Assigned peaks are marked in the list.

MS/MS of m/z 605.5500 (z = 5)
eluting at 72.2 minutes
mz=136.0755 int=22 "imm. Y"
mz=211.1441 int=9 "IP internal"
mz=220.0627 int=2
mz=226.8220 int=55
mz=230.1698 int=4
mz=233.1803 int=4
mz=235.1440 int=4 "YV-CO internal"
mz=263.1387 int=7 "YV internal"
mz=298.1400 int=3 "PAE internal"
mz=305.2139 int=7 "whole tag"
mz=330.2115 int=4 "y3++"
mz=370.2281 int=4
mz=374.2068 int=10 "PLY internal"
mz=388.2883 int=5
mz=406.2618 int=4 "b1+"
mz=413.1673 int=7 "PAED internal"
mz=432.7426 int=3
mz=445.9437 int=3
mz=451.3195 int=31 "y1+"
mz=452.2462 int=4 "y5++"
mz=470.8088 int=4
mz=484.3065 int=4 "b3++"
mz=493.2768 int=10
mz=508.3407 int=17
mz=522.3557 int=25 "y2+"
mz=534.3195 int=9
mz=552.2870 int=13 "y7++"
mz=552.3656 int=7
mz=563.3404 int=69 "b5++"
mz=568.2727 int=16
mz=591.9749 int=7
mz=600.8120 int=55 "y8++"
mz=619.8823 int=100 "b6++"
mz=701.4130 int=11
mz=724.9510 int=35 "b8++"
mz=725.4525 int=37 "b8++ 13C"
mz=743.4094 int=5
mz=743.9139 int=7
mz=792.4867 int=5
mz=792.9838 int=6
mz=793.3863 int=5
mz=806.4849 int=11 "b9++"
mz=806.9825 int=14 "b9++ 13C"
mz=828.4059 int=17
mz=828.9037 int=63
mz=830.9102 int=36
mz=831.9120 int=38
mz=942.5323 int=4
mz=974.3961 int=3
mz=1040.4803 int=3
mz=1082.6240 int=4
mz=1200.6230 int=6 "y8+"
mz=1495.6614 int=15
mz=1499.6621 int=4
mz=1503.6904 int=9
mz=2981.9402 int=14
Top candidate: (tmtpro)-TK(tmtpro)ETGIPLYVLPAEDEHAK(tmtpro)
Certainty: confident
Modified residues: a TMTpro tag on the N-terminus, a TMTpro tag on K2 and a TMTpro tag on K19
Calculated mass: 3022.7161 Da
Precursor error: -0.8 ppm
Backbone bonds with an ion: 12 of 18
Protein's organism: Bdellovibrio bacteriovorus
Residues the ladder does not order: K2-E3, T4-G5, P7-L8, V10-L11, A13-E14, D15-E16

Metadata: Taxonomy: Bdellovibrio bacteriovorus HD100. Sample details: strain: HD100 and K-12 MG1655; material: cell pellet; genotype: wild type; medium: Ca/HEPES buffer. The peptides result from digestion with trypsin. Analysis was carried out on Orbitrap Fusion Lumos.